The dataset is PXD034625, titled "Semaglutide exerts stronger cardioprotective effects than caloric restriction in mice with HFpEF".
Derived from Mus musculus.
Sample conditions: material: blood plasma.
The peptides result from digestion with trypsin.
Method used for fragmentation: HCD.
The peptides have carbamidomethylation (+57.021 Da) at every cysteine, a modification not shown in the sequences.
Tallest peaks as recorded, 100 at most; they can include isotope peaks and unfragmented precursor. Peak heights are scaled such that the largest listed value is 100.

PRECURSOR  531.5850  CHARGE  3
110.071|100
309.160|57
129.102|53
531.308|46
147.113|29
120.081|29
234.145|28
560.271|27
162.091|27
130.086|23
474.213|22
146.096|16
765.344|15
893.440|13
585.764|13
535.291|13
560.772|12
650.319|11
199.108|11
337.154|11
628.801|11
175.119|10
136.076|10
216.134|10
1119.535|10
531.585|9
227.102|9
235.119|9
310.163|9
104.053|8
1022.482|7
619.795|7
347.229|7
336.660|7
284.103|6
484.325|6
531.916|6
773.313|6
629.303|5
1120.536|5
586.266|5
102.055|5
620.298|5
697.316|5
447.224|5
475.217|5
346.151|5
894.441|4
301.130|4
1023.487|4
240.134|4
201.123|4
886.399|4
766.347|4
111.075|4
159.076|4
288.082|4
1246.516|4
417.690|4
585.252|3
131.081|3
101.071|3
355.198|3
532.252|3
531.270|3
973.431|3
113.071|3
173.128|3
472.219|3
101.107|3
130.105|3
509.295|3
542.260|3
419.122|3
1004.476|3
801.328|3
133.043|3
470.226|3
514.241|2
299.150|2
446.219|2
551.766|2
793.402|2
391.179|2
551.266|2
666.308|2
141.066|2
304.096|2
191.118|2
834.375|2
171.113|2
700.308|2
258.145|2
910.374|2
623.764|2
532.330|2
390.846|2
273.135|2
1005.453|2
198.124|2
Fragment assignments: 110.071 (immonium H); 309.160 (a2); 129.102 (y1-H2O); 147.113 (y1); 120.081 (immonium F); 234.145 (y2); 560.271 (y10^2); 130.086 (y1-NH3); 474.213 (b3); 146.096 (a1); 765.344 (y7); 893.440 (y8); 535.291 (y5); 560.772 (y10^2 iso1); 650.319 (y6); 199.108 (int PE-CO); 337.154 (b2); 628.801 (y11^2); 136.076 (immonium Y); 216.134 (y2-H2O); 1119.535 (y10); 531.585 (prec^3); 227.102 (int PE); 235.119 (int HP); 310.163 (a2 iso1); 104.053 (immonium M); 1022.482 (y9); 619.795 (y11-H2O^2); 347.229 (y3); 531.916 (prec^3 iso1); 629.303 (y11^2 iso1); 1120.536 (y10 iso1); 102.055 (immonium E); 620.298 (y11-H2O^2 iso1); 447.224 (y8^2); 475.217 (b3 iso1); 894.441 (y8 iso1); 301.130 (int YH); 1023.487 (y9 iso1); 240.134 (int EK-H2O); 201.123 (int LS); 766.347 (y7 iso1); 111.075 (immonium H iso1); 288.082 (int DDG); 1246.516 (b10); 585.252 (int PEKDD); 355.198 (int PEK); 532.252 (prec^3 iso2); 173.128 (int LS-CO); 472.219 (b7^2); 101.107 (immonium K); 130.105 (y1-H2O iso1); 419.122 (int DDGM); 1004.476 (y9-H2O); 470.226 (int PEKD); 446.219 (a3); 551.766 (y10-H2O^2 iso1); 551.266 (y10-H2O^2); 304.096 (int DGM); 700.308 (b5); 258.145 (int EK); 623.764 (b10^2); 273.135 (int YH-CO); 1005.453 (y9-NH3)
Ranked matches: {"(+26.02)-FYHPEKDDGMLSK": "probable, 85%"}
Modifications: an acetaldehyde adduct on the N-terminus | Theoretical neutral mass: 1591.7341 Da | Precursor mass error: -0.6 ppm | Intensity explained: 77% | Backbone bonds with an ion: 10 of 12 | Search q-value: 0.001 | Measured neutral mass: 1591.733 Da | Order not shown by the fragments: F1-Y2, G9-M10